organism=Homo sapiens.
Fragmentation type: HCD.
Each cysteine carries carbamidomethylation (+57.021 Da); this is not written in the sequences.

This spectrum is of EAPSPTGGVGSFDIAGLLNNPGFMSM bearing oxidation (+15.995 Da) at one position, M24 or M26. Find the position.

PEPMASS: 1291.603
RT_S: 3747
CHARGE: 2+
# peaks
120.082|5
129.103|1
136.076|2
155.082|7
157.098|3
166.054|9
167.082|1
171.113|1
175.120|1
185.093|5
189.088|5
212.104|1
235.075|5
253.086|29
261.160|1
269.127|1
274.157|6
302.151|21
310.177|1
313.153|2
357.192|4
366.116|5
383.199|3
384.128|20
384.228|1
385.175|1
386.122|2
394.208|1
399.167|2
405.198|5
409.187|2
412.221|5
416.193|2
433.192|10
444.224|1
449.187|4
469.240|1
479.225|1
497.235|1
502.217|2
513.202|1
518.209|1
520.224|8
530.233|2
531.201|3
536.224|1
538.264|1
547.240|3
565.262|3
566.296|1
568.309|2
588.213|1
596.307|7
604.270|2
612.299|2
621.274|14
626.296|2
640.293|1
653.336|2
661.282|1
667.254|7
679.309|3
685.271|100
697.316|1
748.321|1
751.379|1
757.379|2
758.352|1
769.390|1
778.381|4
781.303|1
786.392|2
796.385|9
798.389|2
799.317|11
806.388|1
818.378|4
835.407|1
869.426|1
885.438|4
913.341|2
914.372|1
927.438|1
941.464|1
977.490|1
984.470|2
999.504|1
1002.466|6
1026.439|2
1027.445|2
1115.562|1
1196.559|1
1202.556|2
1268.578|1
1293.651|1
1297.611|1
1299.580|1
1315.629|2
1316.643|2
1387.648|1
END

Checked against y1 at 166.054 and y2 at 253.086: M26 fits, no fit for M24. So it is M26: EAPSPTGGVGSFDIAGLLNNPGFMSM[Oxidation].

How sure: high
Annotation: 120.08 [immonium F], 129.10 [internal GV-CO], 155.08 [internal PG], 157.10 [internal GV], 166.05 [y1], 167.08 [internal PS-H2O], 171.11 [internal GL], 185.09 [internal PS], 189.09 [y2-CH4SO], 212.10 [internal NP], 235.08 [y2-H2O], 253.09 [y2], 269.13 [internal NPG], 302.15 [internal PGF], 313.15 [internal PTGG], 366.12 [y3-H2O], 384.13 [y3], 385.18 [b4], 412.22 [internal PTGGV], 416.19 [internal NPGF], 433.19 [internal PGFM], 469.24 [internal PTGGVG], 497.24 [internal PSPTGG], 520.22 [internal PGFMS], 531.20 [y4], 565.26 [b6-H2O], 588.21 [y5], 612.30 [a7], 621.27 [y6-CH4SO], 640.29 [b7], 667.25 [y6-H2O], 679.31 [b8-H2O], 685.27 [y6], 697.32 [b8], 778.38 [b9-H2O], 781.30 [y7-H2O], 796.39 [b9], 799.32 [y7], 835.41 [b10-H2O], 913.34 [y8], 1026.44 [y9], 1027.45 [y9 isotope], 1196.56 [y11], 1202.56 [b13], 1297.61 [b14-H2O], 1315.63 [b14], 1316.64 [b14 isotope]